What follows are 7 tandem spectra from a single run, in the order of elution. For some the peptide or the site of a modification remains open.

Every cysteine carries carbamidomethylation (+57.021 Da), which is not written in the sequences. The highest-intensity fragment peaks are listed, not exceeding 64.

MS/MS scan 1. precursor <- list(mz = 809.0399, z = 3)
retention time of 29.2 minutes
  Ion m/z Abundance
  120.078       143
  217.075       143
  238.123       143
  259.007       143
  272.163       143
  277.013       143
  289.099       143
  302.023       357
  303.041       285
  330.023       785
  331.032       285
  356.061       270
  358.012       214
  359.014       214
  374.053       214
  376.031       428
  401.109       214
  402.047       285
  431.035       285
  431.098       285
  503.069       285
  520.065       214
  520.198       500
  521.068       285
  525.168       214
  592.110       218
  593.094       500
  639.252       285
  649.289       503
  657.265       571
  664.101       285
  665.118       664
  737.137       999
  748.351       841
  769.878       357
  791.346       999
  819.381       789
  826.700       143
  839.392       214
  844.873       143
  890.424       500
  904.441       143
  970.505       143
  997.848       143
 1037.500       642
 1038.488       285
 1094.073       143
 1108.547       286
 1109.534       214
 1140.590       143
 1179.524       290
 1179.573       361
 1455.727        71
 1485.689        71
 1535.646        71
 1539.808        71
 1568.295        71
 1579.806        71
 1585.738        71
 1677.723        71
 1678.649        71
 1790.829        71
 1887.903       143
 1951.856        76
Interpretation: SAPTT(+79.97)PINQNAAAAFAAVSEEER, tentative, 55%; alternatively S(+79.97)APTTPINQNAAAAFAAVSEEER, speculative, 20%; alternatively SAPT(+79.97)TPINQNAAAAFAAVSEEER, speculative, 15%
Peak labels under the best match:
- 120.078: imm(F)
- 238.123: b3-H2O
- 649.289: y5
- 748.351: y6
- 819.381: y7
- 839.392: y16++
- 890.424: y8
- 1037.500: y9
- 1108.547: y10
- 1179.573: y11
- 1579.806: b17-H3PO4
- 1887.903: y18

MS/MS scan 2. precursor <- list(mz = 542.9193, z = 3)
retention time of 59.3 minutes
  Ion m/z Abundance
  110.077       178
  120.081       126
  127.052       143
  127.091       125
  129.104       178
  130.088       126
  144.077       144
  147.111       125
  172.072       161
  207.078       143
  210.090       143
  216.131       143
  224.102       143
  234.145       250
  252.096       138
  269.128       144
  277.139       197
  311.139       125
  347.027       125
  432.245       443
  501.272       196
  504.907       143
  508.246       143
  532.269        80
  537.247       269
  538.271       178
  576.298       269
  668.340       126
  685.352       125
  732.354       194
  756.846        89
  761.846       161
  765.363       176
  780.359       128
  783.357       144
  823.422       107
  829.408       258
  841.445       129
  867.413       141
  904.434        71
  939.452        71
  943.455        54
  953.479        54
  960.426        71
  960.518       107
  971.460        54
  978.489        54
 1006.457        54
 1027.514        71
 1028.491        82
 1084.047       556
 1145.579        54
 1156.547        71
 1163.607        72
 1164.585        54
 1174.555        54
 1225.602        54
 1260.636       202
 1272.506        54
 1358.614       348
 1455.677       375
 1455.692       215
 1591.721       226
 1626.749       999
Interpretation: NGPPNAHRPSS(+79.97)PTSK, good, 95%
Modifications: phosphorylation on S11; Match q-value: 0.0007
Peak labels:
- 130.088: y1-NH3
- 144.077: a2
- 147.111: y1
- 172.072: b2
- 216.131: y2-H2O
- 234.145: y2
- 252.096: b3-NH3
- 269.128: b3
- 432.245: y4
- 501.272: y5-H3PO4
- 537.247: precursor-NH3+++
- 576.298: internal PNAHR
- 685.352: y7-H3PO4
- 756.846: y14++
- 841.445: y8-H3PO4
- 1028.491: b10
- 1163.607: y11-H3PO4
- 1260.636: y12-H3PO4
- 1358.614: y12
- 1455.677: y13

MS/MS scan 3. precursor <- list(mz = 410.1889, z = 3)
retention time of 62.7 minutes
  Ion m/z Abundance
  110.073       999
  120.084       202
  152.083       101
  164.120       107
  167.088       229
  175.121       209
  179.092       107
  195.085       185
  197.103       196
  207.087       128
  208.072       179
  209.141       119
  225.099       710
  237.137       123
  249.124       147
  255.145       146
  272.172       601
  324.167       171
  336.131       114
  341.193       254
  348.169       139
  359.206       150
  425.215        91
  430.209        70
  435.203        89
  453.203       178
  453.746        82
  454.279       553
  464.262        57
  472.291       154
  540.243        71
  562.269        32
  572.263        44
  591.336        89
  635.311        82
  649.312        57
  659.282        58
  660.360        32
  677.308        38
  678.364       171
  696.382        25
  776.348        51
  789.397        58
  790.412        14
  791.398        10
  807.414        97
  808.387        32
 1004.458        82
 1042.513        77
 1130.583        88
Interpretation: SHVESHIS(+79.97)PR, firm, 99%
Modifications: phosphorylation on S8
Peak labels:
- 110.073: imm(H)
- 175.121: y1
- 197.103: a2
- 207.087: b2-H2O
- 209.141: internal HV-CO
- 225.099: b2
- 237.137: internal HV
- 255.145: y2-NH3
- 272.172: y2
- 324.167: b3
- 341.193: y3-H3PO4
- 430.209: b8-H3PO4++
- 435.203: b4-H2O
- 453.746: y8-H3PO4++
- 454.279: y4-H3PO4
- 540.243: b5
- 591.336: y5-H3PO4
- 677.308: b6
- 678.364: y6-H3PO4
- 776.348: y6
- 807.414: y7-H3PO4
- 1004.458: y8

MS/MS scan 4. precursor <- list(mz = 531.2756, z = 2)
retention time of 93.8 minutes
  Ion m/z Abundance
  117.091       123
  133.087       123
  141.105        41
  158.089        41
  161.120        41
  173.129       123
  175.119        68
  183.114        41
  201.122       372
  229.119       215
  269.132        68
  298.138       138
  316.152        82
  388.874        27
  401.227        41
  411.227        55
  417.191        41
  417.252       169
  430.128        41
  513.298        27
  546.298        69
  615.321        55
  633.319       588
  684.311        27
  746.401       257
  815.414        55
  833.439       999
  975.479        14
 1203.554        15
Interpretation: DLSLSELER, firm, 99%
Modifications: none; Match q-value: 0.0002
Peak labels:
- 175.119: y1
- 201.122: a2
- 229.119: b2
- 298.138: b3-H2O
- 316.152: b3
- 411.227: b4-H2O
- 417.252: y3
- 546.298: y4
- 615.321: y5-H2O
- 633.319: y5
- 746.401: y6
- 815.414: y7-H2O
- 833.439: y7

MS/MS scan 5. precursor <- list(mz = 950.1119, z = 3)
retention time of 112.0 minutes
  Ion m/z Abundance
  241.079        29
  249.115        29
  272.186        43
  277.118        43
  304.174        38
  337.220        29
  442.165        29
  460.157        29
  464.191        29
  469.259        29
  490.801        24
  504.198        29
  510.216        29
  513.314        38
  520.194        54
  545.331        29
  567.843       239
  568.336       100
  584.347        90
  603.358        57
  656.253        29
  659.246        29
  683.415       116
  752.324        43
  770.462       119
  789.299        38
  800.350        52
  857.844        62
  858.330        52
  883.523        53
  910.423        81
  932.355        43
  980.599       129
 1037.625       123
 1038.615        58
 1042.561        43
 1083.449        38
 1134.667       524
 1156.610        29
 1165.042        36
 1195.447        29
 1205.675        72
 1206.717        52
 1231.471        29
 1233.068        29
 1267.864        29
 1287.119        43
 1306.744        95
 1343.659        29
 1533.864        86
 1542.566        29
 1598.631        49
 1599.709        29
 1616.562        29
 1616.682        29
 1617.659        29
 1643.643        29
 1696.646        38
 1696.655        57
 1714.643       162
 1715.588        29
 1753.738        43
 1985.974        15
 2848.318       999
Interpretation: FEDQS(+79.97)ETSSSHGGITAPGPISVAQLPR, speculative, 25%; alternatively FEDQSETSSS(+79.97)HGGITAPGPISVAQLPR, speculative, 20%; alternatively FEDQSETSS(+79.97)SHGGITAPGPISVAQLPR, speculative, 20%; alternatively FEDQSETS(+79.97)SSHGGITAPGPISVAQLPR, speculative, 20%; alternatively something else, speculative, 15%
Peak labels under the best match:
- 277.118: b2
- 490.801: y9++
- 513.314: y4
- 520.194: b4
- 567.843: y11++
- 584.347: y5
- 603.358: y12++
- 683.415: y6
- 770.462: y7
- 857.844: b16++
- 883.523: y8
- 980.599: y9
- 1037.625: y10
- 1083.449: b21++
- 1134.667: y11
- 1165.042: y23++
- 1306.744: y13
- 1533.864: y16
- 1542.566: b14
- 1616.682: b16-H3PO4
- 1643.643: b15
- 1696.646: b16-H2O
- 1714.643: b16
- 2848.318: precursor

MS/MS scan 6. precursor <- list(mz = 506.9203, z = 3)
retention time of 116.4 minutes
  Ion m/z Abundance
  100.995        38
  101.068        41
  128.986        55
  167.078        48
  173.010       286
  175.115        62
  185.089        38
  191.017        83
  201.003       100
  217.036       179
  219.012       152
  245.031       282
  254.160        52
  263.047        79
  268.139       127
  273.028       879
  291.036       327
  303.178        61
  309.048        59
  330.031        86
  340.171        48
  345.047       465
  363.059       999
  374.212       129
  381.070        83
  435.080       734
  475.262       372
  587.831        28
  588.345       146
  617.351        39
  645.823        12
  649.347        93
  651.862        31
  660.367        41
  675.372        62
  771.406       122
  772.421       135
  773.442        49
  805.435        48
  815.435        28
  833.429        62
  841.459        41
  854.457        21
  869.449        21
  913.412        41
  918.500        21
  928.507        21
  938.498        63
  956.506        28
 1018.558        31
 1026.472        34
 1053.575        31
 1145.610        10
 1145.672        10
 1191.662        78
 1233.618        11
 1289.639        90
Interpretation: TQRPPS(+79.97)PSLTAQR, good, 90%; alternatively T(+79.97)QRPPSPSLTAQR, speculative, 10%
Modifications: phosphorylation on S6
Peak labels under the best match:
- 303.178: y2
- 374.212: y3
- 475.262: y4
- 588.345: y5
- 649.347: b6-H3PO4
- 660.367: y12-H3PO4++
- 675.372: y6
- 772.421: y7
- 833.429: b8-H3PO4
- 841.459: y8-H3PO4
- 938.498: y9-H3PO4
- 1026.472: b9-H2O
- 1191.662: y11-H3PO4
- 1289.639: y11

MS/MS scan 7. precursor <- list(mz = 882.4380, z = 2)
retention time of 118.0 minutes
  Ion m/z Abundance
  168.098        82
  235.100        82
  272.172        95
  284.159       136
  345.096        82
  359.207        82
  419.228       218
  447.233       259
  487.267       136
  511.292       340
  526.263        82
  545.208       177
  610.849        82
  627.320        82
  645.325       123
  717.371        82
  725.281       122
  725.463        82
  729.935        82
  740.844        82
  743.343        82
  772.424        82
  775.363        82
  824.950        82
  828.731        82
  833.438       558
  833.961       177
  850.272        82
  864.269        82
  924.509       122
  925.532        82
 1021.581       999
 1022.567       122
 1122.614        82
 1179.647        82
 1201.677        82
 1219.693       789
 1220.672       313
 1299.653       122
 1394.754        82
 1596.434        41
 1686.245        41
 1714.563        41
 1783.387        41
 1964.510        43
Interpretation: TLS(+79.97)YPTPPLNLQSPR, tentative, 50%; alternatively T(+79.97)LSYPTPPLNLQSPR, tentative, 50%
Peak labels under the best match:
- 272.172: y2
- 284.159: b3-H3PO4
- 359.207: y3
- 487.267: y4
- 511.292: y9++
- 545.208: b4
- 645.325: b6-H3PO4
- 725.281: b6-H2O
- 775.363: y13++
- 833.438: precursor-H3PO4++
- 924.509: y8
- 1021.581: y9
- 1122.614: y10
- 1179.647: b11-H3PO4
- 1201.677: y11-H2O
- 1219.693: y11
- 1394.754: b13-H3PO4

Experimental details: Origin (species): Arabidopsis thaliana. The study examines how the Raf-like kinases Raf36 and Raf22, which act downstream of SnRK2 kinases, shape abscisic acid (ABA) signalling in Arabidopsis. Phosphoproteomes of wild-type and raf22raf36-1 double mutant plants were compared to find proteins phosphorylated downstream of these kinases. Digestion protease: trypsin. The mass spectrometer used for acquisition was TripleTOF 5600.